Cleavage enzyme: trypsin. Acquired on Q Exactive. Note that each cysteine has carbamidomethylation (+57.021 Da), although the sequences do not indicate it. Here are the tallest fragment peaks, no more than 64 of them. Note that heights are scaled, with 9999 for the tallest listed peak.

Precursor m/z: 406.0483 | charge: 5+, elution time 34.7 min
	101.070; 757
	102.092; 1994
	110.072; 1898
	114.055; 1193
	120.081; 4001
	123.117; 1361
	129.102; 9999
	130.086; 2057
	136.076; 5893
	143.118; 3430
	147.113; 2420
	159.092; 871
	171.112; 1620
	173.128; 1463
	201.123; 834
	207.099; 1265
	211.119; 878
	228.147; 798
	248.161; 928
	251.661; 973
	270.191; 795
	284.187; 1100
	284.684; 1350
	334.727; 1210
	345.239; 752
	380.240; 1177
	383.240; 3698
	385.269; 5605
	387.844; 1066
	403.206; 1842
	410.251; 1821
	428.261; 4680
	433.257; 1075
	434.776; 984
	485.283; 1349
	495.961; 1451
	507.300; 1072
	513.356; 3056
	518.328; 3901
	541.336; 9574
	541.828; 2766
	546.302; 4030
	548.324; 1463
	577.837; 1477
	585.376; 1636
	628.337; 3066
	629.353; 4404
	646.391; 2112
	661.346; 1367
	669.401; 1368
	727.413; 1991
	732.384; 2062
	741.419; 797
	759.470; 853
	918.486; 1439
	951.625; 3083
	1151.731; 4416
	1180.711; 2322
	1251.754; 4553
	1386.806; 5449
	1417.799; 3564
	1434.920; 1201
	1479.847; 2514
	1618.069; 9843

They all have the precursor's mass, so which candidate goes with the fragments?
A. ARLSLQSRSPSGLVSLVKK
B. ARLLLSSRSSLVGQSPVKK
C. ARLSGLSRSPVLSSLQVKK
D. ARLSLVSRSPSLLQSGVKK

(D)

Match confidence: near certain, 99%
Fragment assignments: 101.070 -> Imm-Q | 129.102 -> y1-H2O | 130.086 -> y1-NH3 | 147.113 -> y1 | 211.119 -> b2-NH3 | 228.147 -> b2 | 380.240 -> y7++ | 410.251 -> b4-H2O | 428.261 -> b4 | 495.961 -> y14+++ | 518.328 -> y5 | 577.837 -> b11++ | 629.353 -> y6-NH3 | 646.391 -> y6 | 759.470 -> y7 | 1386.806 -> y13